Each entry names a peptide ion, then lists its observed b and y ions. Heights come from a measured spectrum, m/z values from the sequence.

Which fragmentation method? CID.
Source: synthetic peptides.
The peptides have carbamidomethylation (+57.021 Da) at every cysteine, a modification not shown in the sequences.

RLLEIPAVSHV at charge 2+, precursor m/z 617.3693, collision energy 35
[255.145,30] (y2)
[342.177,35] (y3)
[361.732,4] (b6 2+)
[383.277,4] (b3)
[397.250,2] (b7 2+)
[441.246,8] (y4)
[446.784,5] (b8 2+)
[490.300,10] (b9 2+)
[512.319,44] (b4)
[558.830,70] (b10 2+)
[609.336,33] (y6)
[625.403,40] (b5)
[722.456,12] (b6)
[793.493,25] (b7)
[892.561,98] (b8)
[979.594,100] (b9)
[1077.630,4] (y10)

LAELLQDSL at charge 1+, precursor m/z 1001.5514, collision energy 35
[314.171,5] (b3)
[427.255,16] (b4)
[462.219,12] (y4)
[540.339,36] (b5)
[575.304,19] (y5)
[668.398,49] (b6)
[688.388,15] (y6)
[783.425,73] (b7)
[817.430,13] (y7)
[870.457,100] (b8)
[888.467,17] (y8)

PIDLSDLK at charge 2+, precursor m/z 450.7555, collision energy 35
[147.113,6] (y1)
[211.144,16] (b2)
[260.197,76] (y2)
[288.174,1] (y5 2+)
[326.171,13] (b3)
[345.687,1] (y6 2+)
[375.224,3] (y3)
[402.229,1] (y7 2+)
[439.255,13] (b4)
[462.256,6] (y4)
[526.287,3] (b5)
[575.340,12] (y5)
[641.314,82] (b6)
[690.367,100] (y6)
[754.398,3] (b7)
[803.451,15] (y7)

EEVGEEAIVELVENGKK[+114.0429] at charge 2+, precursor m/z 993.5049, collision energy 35
[358.161,2] (b3)
[389.251,6] (y2)
[415.182,8] (b4)
[446.272,19] (y3)
[515.780,1] (y8 2+)
[544.225,6] (b5)
[560.315,35] (y4)
[657.375,3] (y11 2+)
[673.268,8] (b6)
[689.358,53] (y5)
[721.896,3] (y12 2+)
[744.305,16] (b7)
[786.417,4] (y13 2+)
[788.426,59] (y6)
[814.928,19] (y14 2+)
[857.389,30] (b8)
[863.431,1] (b16 2+)
[864.462,19] (y15 2+)
[901.510,49] (y7)
[928.984,7] (y16 2+)
[956.457,28] (b9)
[1030.553,78] (y8)
[1085.500,19] (b10)
[1129.621,100] (y9)
[1198.584,19] (b11)
[1242.705,35] (y10)
[1297.652,20] (b12)
[1313.742,26] (y11)
[1426.695,7] (b13)
[1442.785,14] (y12)
[1540.738,4] (b14)
[1571.828,3] (y13)
[1597.759,2] (b15)
[1628.849,5] (y14)
[1725.854,6] (b16)
[1727.917,3] (y15)

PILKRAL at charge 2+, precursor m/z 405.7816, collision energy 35
[211.144,24] (b2)
[300.713,5] (y5 2+)
[304.716,2] (b5 2+)
[324.228,6] (b3)
[340.234,4] (b6 2+)
[357.255,18] (y6 2+)
[359.240,7] (y3)
[487.335,27] (y4)
[600.419,100] (y5)
[608.424,1] (b5)
[679.461,1] (b6)
[713.503,9] (y6)

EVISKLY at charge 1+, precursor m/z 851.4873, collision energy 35
[342.202,6] (b3)
[423.260,6] (y3)
[429.234,10] (b4)
[510.292,13] (y4)
[557.329,35] (b5)
[623.376,8] (y5)
[670.413,100] (b6)
[722.445,3] (y6)